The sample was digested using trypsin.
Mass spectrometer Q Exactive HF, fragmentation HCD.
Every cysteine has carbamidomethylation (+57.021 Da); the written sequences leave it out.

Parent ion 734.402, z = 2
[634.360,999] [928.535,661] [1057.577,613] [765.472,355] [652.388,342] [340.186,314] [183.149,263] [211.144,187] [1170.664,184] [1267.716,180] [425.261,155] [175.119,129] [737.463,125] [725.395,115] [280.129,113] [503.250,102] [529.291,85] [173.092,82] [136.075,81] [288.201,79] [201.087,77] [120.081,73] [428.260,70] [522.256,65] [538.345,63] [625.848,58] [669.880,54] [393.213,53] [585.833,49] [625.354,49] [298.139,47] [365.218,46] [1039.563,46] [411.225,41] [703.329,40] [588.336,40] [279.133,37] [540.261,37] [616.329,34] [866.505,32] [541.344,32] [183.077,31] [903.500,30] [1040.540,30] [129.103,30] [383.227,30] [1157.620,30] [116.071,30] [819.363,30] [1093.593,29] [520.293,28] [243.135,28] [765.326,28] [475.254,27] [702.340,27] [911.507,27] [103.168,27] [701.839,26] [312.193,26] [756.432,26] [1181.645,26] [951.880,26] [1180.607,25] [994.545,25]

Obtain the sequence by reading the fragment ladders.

Taking the precursor at m/z 734.402 with its charge of 2+, we get a neutral mass of 1466.789 Da.

y-ion ladder, read starting at the C-terminus, from H2O plus a proton (19.018):
y1 175.119: +156.101 = R
y2 288.201: +113.082 = L/I
y3 425.261: +137.060 = H
y4 538.345: +113.084 = L/I
y5 652.388: +114.043 = N
y6 765.472: +113.084 = L/I
y7 928.535: +163.063 = Y
y8 1057.577: +129.042 = E
y9 1170.664: +113.087 = L/I
y10 1267.716: +97.052 = P
The gap from the last y ion to the whole peptide (MH+) is 200.08, which corresponds to a mass that would fit A + E

The b ions, taken from the N-terminus, build up from a proton (1.007):
b2 201.087: +200.080 = a mass that would fit A + E
b3 298.139: +97.052 = P
b4 411.225: +113.086 = L/I
b5 540.261: +129.036 = E
b6 703.329: +163.068 = Y
b ion 1180.607: +477.278 = a gap of unknown composition
The gap from the last b ion to the whole peptide (MH+, less water) is 269.18, which corresponds to a mass that would fit L/I + R

Together the steps give <200.080>PLEYLNLHLR, with each open stretch written as its mass. L is written for L/I.

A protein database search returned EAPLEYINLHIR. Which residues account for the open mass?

EA accounts for the 200.080 gap (calc. 200.080).
The peptide's calculated mass is 1466.788 Da.

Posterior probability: 0.99
Assigned peaks: 634.360 = y10++, 928.535 = y7, 1057.577 = y8, 765.472 = y6, 652.388 = y5, 340.186 = internal-PLE, 183.149 = internal-PL-CO, 211.144 = internal-PL, 1170.664 = y9, 1267.716 = y10, 425.261 = y3, 175.119 = y1, 725.395 = precursor-H2O++, 280.129 = b3-H2O, 503.250 = internal-PLEY, 529.291 = y8++, 173.092 = a2, 136.075 = imm. Y, 288.201 = y2, 201.087 = b2, 522.256 = b5-H2O, 538.345 = y4, 625.848 = y10-NH3++, 669.880 = y11++, 393.213 = b4-H2O, 585.833 = y9++, 625.354 = y10-H2O++, 298.139 = b3, 1039.563 = y8-H2O, 411.225 = b4, 703.329 = b6, 540.261 = b5, 616.329 = internal-PLEYI, 183.077 = b2-H2O, 383.227 = a4, 520.293 = y8-H2O++, 243.135 = internal-LE, 911.507 = y7-NH3, 1180.607 = b10